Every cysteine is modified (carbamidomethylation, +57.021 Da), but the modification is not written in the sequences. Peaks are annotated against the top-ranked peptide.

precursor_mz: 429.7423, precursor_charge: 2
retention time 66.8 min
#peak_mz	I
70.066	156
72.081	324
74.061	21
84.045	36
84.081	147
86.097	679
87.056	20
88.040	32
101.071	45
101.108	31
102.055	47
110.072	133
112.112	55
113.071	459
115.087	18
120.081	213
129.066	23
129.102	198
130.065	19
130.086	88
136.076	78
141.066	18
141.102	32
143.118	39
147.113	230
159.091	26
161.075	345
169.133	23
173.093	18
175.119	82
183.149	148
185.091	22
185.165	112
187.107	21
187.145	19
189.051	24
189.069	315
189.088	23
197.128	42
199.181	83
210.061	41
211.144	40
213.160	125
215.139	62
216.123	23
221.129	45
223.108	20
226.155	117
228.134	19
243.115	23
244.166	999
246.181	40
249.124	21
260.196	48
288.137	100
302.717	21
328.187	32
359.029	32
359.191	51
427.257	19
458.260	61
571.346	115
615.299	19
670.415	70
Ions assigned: 147.113: y1, 244.166: y2, 359.191: y3, 458.260: y4, 571.346: y5, 670.415: y6, 189.069: b2, 288.137: b3, 129.102: y1-H2O, 130.086: y1-NH3, 226.155: y2-H2O, 161.075: a2, 185.165: internal VL-CO, 213.160: internal VL, 328.187: internal LVD, 427.257: internal VLVD, 70.066: immonium P, 72.081: immonium V, 84.081: immonium K-NH3, 86.097: immonium L/I, 88.040: immonium D, 101.108: immonium K
Peptide matches:
1. GMVLVDPK	0.99
Formula: C38H67N9O11S; Theoretical neutral mass: 857.4681 Da; Precursor mass error: +2.3 ppm; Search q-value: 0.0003; From protein: GTP-binding protein cgp-1 (cgp-1, Q18905); Residues: 454-461; Taxon: Caenorhabditis elegans; Observed mass: 857.470 Da; Stretches of unproven order: G1-M2

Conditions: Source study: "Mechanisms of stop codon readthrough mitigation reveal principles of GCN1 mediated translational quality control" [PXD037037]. The study's record names Caenorhabditis elegans and Homo sapiens. The proteins were cleaved with trypsin. Instrument = Q Exactive HF; fragmentation = HCD.